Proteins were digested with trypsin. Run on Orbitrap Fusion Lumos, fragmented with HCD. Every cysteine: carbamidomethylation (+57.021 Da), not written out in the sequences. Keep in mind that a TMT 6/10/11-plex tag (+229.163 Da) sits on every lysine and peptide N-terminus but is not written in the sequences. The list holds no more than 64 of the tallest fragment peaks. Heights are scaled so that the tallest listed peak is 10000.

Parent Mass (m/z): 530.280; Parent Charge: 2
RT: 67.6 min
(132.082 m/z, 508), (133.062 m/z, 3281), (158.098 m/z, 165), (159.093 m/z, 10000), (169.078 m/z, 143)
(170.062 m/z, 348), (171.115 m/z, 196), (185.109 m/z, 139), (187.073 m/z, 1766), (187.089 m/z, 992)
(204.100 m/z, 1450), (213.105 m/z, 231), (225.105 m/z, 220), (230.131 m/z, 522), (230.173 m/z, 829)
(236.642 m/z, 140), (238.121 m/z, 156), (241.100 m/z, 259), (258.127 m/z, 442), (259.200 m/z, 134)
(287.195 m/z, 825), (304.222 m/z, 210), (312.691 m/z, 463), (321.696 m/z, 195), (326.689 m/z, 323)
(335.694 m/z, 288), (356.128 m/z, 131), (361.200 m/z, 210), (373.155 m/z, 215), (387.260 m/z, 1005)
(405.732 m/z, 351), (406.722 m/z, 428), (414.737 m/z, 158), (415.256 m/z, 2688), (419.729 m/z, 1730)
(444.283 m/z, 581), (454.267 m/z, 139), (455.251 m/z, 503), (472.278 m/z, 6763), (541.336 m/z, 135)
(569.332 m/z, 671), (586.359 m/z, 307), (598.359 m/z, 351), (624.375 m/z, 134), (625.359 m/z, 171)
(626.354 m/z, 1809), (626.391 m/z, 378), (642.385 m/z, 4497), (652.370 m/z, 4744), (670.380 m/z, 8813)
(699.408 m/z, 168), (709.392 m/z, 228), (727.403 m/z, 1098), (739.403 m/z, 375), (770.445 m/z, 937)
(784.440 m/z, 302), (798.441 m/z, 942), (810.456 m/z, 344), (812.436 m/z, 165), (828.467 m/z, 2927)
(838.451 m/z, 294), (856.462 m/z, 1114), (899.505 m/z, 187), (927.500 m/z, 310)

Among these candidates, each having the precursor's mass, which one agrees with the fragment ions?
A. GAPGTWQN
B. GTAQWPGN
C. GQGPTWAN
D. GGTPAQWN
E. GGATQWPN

Candidate C.

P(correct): 99%
Fragment ions:
ion	m/z
y1	133.062
Imm-W	159.093
y2-NH3	187.073
y2	204.100
WA-CO internal	230.131
intact tag	230.173
WA internal	258.127
a1	259.200
b1	287.195
y3-NH3	373.155
a2	387.260
b2	415.256
a3	444.283
b3-H2O	454.267
b3-NH3	455.251
b3	472.278
a4	541.336
b4	569.332
a5	642.385
b5-H2O	652.370
b5	670.380
a6	828.467
b6-H2O	838.451
b6	856.462
a7	899.505
b7	927.500